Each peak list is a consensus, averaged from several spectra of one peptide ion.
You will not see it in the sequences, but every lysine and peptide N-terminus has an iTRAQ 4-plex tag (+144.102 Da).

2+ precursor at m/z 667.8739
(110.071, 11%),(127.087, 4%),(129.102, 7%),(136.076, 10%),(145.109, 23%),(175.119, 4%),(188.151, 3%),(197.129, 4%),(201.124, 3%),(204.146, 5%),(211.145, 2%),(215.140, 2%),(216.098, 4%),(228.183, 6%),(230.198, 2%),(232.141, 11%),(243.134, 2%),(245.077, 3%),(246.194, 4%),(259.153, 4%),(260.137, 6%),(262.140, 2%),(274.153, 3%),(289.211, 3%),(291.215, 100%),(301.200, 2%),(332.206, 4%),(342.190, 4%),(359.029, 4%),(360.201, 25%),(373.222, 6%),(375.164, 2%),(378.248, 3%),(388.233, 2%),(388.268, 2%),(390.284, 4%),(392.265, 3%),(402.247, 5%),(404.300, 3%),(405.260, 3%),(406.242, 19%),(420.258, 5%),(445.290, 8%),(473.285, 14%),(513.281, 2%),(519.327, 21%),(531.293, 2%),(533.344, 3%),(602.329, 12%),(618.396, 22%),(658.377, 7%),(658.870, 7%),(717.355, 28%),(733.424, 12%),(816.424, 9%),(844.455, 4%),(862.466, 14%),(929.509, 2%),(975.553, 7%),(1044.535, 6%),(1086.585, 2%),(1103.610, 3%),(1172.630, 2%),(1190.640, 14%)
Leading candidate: SQIEDVLDK - 0.99
Elemental formula: C52[13C]6H99N13[15N]2O20
Explained intensity: 71%
Matched peaks: 291.22 y(1); 717.36 b(5); 360.20 b(2); 145.11 whole tag; 618.40 y(4); 519.33 y(3); 406.24 y(2); 862.47 y(6); 473.29 b(3); 602.33 b(4); 733.42 y(5); 232.14 b(1); 816.42 b(6); 445.29 a(3); 975.55 y(7); 658.87 p-H2O++; 1044.54 b(8); 204.15 a(1); 342.19 b(2)-H2O; 844.46 y(6)-H2O; 332.21 a(2); 245.08 int(ED); 1103.61 y(8); 929.51 b(7); 388.23 y(2)-H2O; 215.14 int(IE-CO); 1086.59 y(8)-NH3; 243.13 int(IE)

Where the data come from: The sample was taken from Plasmodium falciparum. The data were collected using HCD fragmentation.